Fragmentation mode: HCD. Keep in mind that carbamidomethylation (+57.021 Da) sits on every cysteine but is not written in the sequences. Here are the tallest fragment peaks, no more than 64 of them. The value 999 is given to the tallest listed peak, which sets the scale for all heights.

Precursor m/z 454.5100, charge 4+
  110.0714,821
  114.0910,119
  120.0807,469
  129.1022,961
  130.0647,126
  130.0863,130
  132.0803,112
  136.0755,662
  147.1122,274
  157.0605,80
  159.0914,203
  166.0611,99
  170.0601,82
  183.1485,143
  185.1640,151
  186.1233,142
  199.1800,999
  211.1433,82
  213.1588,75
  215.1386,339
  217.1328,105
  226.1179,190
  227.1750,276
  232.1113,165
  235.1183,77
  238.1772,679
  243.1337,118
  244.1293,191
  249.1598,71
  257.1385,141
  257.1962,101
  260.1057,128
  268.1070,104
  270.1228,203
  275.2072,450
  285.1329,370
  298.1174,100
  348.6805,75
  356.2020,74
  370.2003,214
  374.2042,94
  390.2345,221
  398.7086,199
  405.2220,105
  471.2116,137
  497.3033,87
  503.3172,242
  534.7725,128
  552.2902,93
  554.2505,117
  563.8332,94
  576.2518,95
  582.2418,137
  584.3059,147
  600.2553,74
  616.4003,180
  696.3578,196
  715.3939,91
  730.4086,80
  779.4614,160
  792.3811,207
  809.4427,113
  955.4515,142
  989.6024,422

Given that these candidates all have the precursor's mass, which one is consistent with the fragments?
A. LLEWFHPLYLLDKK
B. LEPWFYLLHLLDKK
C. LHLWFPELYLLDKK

LLEWFHPLYLLDKK (A).

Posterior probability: 0.99
Fragment annotation:
imm(H)	110.0714
imm(F)	120.0807
y1-H2O	129.1022
y1-NH3	130.0863
imm(Y)	136.0755
y1	147.1122
imm(W)	159.0914
int(PL-CO)	183.1485
a2	199.1800
int(PL)	211.1433
int(LE-CO)	215.1386
b2	227.1750
int(HP)	235.1183
int(LE)	243.1337
int(DK)	244.1293
int(FH-CO)	257.1385
y2-H2O	257.1962
y2	275.2072
int(FH)	285.1329
int(PLY)	374.2042
y3	390.2345
int(WFH)	471.2116
y4	503.3172
y9++	563.8332
int(EWFH)	600.2553
y5	616.4003
y11++	730.4086
y6	779.4614
y8	989.6024